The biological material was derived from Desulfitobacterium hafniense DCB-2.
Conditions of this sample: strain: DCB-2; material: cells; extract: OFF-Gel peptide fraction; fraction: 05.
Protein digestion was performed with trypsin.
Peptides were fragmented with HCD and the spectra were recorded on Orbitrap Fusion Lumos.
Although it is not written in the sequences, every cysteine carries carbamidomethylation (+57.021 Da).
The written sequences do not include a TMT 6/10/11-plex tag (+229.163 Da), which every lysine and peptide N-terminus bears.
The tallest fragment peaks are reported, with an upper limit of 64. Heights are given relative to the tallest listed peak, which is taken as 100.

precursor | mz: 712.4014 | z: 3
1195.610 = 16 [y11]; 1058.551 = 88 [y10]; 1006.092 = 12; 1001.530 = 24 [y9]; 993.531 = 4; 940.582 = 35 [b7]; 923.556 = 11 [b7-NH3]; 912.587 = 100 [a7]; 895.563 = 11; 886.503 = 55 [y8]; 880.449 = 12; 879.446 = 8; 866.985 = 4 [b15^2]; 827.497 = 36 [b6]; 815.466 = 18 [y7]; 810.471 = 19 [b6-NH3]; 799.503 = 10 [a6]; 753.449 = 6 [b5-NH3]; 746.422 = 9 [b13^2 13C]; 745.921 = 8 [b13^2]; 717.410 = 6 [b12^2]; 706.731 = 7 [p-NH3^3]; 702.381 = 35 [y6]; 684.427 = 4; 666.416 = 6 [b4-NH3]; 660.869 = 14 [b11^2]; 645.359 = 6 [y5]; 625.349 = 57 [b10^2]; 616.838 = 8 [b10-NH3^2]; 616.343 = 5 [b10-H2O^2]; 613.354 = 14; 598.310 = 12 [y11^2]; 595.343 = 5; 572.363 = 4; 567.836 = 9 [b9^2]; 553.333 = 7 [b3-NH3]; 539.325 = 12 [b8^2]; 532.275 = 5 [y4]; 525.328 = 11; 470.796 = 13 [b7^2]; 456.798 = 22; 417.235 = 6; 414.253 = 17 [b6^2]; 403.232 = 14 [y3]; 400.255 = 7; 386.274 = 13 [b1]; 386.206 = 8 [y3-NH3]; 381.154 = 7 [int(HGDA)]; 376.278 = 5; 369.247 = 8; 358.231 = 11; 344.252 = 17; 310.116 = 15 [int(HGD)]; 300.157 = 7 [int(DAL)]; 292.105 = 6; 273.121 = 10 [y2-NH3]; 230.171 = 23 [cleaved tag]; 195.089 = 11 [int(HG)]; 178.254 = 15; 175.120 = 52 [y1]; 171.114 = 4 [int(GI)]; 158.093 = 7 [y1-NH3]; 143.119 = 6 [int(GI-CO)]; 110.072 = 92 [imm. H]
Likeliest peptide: RPSLSGIHGDALGLELDR
Confidence in the match: very strong, 99%
Mods: only the fixed ones
Intensity explained: 84%
Bond coverage: 12 of 17
Measured neutral mass: 2134.182 Da
Residues the ladder does not order: P2-G6, L16-D17